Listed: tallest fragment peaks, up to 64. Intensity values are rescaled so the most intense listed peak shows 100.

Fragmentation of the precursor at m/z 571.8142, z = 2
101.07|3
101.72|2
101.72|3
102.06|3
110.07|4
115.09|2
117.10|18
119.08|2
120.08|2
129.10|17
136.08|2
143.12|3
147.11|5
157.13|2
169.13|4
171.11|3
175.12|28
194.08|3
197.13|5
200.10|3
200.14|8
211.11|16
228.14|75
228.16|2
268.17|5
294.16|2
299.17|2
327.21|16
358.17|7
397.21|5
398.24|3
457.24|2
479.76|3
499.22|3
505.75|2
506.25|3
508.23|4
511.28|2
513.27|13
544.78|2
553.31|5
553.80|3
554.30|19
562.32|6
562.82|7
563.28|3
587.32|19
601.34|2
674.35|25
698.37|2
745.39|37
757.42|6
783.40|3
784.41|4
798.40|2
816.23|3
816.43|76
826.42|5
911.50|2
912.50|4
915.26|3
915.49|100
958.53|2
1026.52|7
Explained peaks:
- y1+, 175.12
- y5+, 587.32
- y5++, 294.16
- y6+, 674.35
- y7+, 745.39
- y8+, 816.43
- y9+, 915.49
- b2+, 228.14
- b3+, 327.21
- b4+, 398.24
- y10-NH3+, 1026.52
- y10-H2O++, 513.27
- b2-NH3+, 211.11
- a2+, 200.14
- precursor-H2O++, 562.82
- internal VA-CO, 143.12
- internal PV-CO, 169.13
- internal VA, 171.11
- internal PV, 197.13
- internal QVA, 299.17
- imm. Q, 101.07
- imm. E, 102.06
Putative peptide: VQVAASPVSER 99%
Formula: C48H83N15O17
Precursor mass error: +4.1 ppm
Matched intensity: 71%
Backbone bonds with an ion: 6 of 10
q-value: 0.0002
Source protein: Nitrate reductase (DEACI_1356, A0A8S0VWC2)
Position in protein: 278-288
Neutral mass: 1141.614 Da
Stretches of unproven order: V1-Q2, P7-E10

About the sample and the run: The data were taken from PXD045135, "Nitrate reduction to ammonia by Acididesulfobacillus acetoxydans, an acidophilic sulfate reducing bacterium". The sample is from Acididesulfobacillus acetoxydans. Experimental condition: strain: DSM 29876; material: cells; medium: anoxic basal medium with glycerol and yeast extract; time: mid-exponential phase; treatment: nitrate as electron acceptor (20 mM nitrate). Proteolysis: trypsin. Spectra were acquired by HCD fragmentation; the instrument was Orbitrap Exploris 480.